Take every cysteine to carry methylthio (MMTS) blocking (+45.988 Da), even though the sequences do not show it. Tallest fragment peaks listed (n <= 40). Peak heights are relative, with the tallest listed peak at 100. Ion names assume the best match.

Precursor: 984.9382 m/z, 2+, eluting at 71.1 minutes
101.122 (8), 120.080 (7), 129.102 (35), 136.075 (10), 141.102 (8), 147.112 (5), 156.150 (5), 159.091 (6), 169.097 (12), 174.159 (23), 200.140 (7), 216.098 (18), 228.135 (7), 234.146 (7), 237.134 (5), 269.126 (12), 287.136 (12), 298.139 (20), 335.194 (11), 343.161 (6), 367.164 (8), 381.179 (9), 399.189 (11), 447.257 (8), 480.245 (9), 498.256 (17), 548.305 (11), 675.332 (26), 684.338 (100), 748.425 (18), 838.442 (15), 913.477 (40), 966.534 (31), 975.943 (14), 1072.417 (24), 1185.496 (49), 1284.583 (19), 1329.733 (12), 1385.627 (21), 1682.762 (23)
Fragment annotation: 147.112 -> y(1), 234.146 -> y(2), 335.194 -> y(3), 498.256 -> y(4), 1072.417 -> y(8), 1185.496 -> y(9), 1284.583 -> y(10), 1385.627 -> y(11), 1682.762 -> y(14), 216.098 -> b(2), 287.136 -> b(3), 129.102 -> y(1)-H2O, 480.245 -> y(4)-H2O, 269.126 -> b(3)-H2O, 367.164 -> b(4)-NH3, 975.943 -> prec-H2O^2, 298.139 -> internal-PAE, 399.189 -> internal-PAET, 120.080 -> immonium F, 136.075 -> immonium Y
What it could be:
- QSAPAETVICDYFYTSK - confident
Modified residues: only the fixed ones; Formula: C87H129N19O29S2; Calculated monoisotopic mass: 1967.8645 Da; Matched intensity: 48%; Bonds covered: 10 of 16; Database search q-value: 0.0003; From protein: Protein ZPS1 (ZPS1, Q12512); Species: Saccharomyces cerevisiae

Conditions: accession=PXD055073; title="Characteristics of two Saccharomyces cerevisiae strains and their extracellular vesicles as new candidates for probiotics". The sample analysed here came from Saccharomyces cerevisiae. The study compares the probiotic properties of two Saccharomyces cerevisiae strains with a commercial probiotic yeast (S. boulardii) and characterises their extracellular vesicles. The vesicles were isolated by multistep filtration and their protein cargo was profiled by LC-MS/MS to find extracellular vesicle marker proteins. Conditions of this sample: material: extracellular vesicles. Digestion protease: trypsin. The measurements were made on Q Exactive.